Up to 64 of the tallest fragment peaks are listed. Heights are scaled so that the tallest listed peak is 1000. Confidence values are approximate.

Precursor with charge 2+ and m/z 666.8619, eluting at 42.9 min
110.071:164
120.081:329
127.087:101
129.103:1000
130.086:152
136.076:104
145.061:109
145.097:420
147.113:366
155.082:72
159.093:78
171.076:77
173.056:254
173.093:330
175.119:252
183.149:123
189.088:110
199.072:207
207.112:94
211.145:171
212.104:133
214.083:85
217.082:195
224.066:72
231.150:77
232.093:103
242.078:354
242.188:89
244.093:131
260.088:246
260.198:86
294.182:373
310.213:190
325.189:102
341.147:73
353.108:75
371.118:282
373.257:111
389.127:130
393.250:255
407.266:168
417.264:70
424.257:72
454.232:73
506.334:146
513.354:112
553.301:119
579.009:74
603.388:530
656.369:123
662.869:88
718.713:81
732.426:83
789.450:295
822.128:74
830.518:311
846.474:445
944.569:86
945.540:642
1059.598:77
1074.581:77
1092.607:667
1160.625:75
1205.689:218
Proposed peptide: TATDNPNIVFLK
Reliability: 99%
Modifications: none | Molecular formula: C60H97N15O19 | Precursor error: +0.5 ppm | Bonds covered: 8 of 11 | Measured neutral mass: 1331.709 Da | Residues the ladder does not order: T1-A2, P6-I8
Fragment annotation: 147.113 [y1], 260.198 [y2], 407.266 [y3], 506.334 [y4], 830.518 [y7], 944.569 [y8], 1059.598 [y9], 1160.625 [y10], 173.093 [b2], 129.103 [y1-H2O], 130.086 [y1-NH3], 242.188 [y2-H2O], 155.082 [b2-H2O], 145.097 [a2], 325.189 [internal PNI], 424.257 [internal PNIV], 120.081 [Imm-F]

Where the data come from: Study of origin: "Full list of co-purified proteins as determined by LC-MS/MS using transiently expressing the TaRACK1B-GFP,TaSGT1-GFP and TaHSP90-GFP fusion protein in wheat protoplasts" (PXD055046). In terms of species, the sample is from Triticum aestivum. Sample details: material: protoplasts; genotype: transient expression of TaSGT1-GFP; treatment: bait TaSGT1-GFP; time: 16 h after transfection; extract: immunoprecipitation eluate. Protein cleavage by trypsin. MS/MS fragmentation: HCD.